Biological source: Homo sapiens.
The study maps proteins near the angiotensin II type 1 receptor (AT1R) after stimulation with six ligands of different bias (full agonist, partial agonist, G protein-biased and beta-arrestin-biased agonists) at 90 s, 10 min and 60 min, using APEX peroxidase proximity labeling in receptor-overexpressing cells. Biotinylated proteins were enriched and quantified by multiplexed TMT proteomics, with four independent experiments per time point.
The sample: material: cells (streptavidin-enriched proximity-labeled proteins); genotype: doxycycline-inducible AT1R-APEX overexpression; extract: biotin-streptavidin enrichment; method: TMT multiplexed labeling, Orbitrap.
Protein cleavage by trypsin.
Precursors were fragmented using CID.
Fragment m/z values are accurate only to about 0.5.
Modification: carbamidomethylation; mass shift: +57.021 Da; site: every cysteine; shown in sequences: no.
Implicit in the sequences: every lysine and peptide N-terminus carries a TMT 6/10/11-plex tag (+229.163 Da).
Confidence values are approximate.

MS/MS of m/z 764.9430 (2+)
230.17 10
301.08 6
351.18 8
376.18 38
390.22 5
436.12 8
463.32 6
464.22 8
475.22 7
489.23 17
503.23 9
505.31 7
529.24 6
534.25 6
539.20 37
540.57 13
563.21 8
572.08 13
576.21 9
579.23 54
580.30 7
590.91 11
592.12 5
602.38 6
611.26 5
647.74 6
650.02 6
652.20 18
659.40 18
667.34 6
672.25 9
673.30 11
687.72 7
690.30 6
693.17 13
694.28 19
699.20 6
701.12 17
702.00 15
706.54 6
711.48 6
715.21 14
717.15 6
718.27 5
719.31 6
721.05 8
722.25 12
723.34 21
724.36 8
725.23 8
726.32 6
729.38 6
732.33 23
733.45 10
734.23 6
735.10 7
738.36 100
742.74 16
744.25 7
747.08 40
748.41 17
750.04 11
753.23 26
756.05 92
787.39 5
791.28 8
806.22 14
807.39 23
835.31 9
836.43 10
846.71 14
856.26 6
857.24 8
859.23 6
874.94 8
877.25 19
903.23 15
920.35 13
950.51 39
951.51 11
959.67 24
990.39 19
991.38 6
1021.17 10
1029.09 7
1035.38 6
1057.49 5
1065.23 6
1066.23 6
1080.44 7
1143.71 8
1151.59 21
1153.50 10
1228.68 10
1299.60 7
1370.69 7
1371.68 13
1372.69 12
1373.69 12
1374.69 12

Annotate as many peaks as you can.
376.18 (y1); 539.20 (y2); 652.20 (y3); 723.34 (y4); 836.43 (y5); 950.51 (y6); 1228.68 (y8); 301.08 (b1); 464.22 (b2); 579.23 (b3); 693.17 (b4); 806.22 (b5); 877.25 (b6); 990.39 (b7); 1153.50 (b8); 859.23 (b6-H2O); 436.12 (a2); 756.05 (precursor-H2O++); 580.30 (b3 M+1); 724.36 (y4 M+1); 951.51 (y6 M+1); 991.38 (b7 M+1)

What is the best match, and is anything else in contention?
1) AYDNLAIYK, very strong, 99%

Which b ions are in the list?
b1, b2, b3, b4, b5, b6, b7 and b8.

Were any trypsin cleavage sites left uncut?
There are none.